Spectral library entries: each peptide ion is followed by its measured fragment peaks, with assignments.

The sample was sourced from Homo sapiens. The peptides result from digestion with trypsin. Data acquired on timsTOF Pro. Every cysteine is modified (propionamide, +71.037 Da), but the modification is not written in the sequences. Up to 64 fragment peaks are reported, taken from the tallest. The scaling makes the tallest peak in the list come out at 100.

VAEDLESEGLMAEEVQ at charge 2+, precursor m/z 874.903
259.0932 21
272.1755 14
325.1537 15
330.1263 18
357.1878 14
359.2023 20
415.1879 41 b4
429.1993 38 AEDL internal
451.1906 18
460.2309 20
461.1707 30 MAEE internal
500.2682 15 a5
515.2310 19
528.2657 21 b5
555.3147 16
557.2509 15 y5-H2O
558.2358 24 y5-NH3
560.2394 37
599.2578 15
623.2868 25
631.2761 33
639.3011 14 b6-H2O
647.2719 18
657.3119 73 b6
687.8045 17
688.3849 19
698.3325 14
706.3064 40 y6
725.8519 14
726.3248 17 b7-H2O
730.3427 28
732.3337 18
743.3750 16
744.3408 24 b7
745.3757 19
760.3217 16
787.4412 15
793.8678 14
817.8304 20
819.3268 15
847.3516 32
851.3727 22
855.3723 21 b8-H2O
900.4581 14
914.4447 18
930.4016 35 b9
931.4207 27
934.4673 14
963.4500 15
1008.4661 14
1043.4895 100 b10
1044.4792 61
1045.5146 24
1063.4451 14
1075.4565 18 y10-NH3
1162.5289 14
1174.5332 84 b11
1191.4989 14
1245.5767 29 b12
1272.6715 19
1374.6046 26 b13
1449.5498 19
1503.6345 19 b14
1504.6592 21
How sure: 99%

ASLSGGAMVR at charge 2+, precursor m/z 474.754
228.1125 2
237.1361 2
240.1349 2
255.1482 2
274.1895 5 y2
288.1549 2 SLS internal
297.1739 2
328.1613 3
330.6718 2
337.1432 2
341.1812 3 b4-H2O
353.2043 2
359.1909 2 b4
360.1449 2
365.1859 2
386.1475 4
388.2017 5 y3-NH3
397.7366 2
405.2326 5 y3
408.2347 2
426.7582 6
433.7479 3
434.2468 4
436.2362 2
444.2691 3
454.2749 4
462.2458 2
465.2916 3
466.7787 3
478.2552 3
508.2986 6
525.3265 7
527.2908 2
533.2880 9 y5
534.2991 2
561.3205 2
571.3269 3
590.3083 69 y6
609.3425 6
633.3114 2
635.3228 2
640.3708 2
658.3791 8
659.3289 7 y7-H2O
660.3195 3 y7-NH3
667.3918 4
674.3295 2
677.3402 100 y7
685.4006 5
687.3267 6
710.3959 15
727.4210 20
775.4489 3
784.4468 2
790.4210 23 y8
791.4534 4
810.4931 3
836.4729 3
840.5101 2
852.5016 6
852.6804 2
859.4399 3 y9-H2O
878.4526 4
921.5396 2
How sure: 99%